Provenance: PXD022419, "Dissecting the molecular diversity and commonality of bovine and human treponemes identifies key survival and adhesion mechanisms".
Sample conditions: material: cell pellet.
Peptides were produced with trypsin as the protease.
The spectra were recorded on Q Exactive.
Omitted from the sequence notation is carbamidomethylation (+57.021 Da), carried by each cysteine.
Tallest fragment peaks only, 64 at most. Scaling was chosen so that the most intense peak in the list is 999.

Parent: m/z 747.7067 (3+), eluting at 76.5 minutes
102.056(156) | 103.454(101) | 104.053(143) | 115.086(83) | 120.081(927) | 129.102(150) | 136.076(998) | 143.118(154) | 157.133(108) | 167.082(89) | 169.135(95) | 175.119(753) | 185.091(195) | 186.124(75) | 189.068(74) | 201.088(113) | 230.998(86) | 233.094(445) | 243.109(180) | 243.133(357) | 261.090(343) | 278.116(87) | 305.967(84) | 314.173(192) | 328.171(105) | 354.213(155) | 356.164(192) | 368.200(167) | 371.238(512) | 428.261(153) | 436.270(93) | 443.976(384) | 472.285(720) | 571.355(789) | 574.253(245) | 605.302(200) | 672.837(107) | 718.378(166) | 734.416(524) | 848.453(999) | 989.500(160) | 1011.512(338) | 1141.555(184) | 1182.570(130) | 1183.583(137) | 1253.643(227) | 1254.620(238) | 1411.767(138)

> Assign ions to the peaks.
102.056 a1, 104.053 imm. M, 136.076 imm. Y, 175.119 y1, 186.124 y3++, 189.068 internal MG, 201.088 internal EA, 233.094 a2, 243.109 internal AGN, 243.133 internal IE, 261.090 b2, 314.173 internal IEA, 354.213 y3-NH3, 356.164 b3-H2O, 371.238 y3, 472.285 y4, 571.355 y5, 574.253 b5, 734.416 y6, 848.453 y7, 1011.512 y8, 1182.570 y10, 1183.583 y10 M+1, 1253.643 y11

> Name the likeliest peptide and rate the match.
EMIEAIMGIAGNYNYVTPVR (prob. 99%)

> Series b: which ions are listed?
b2 and b5.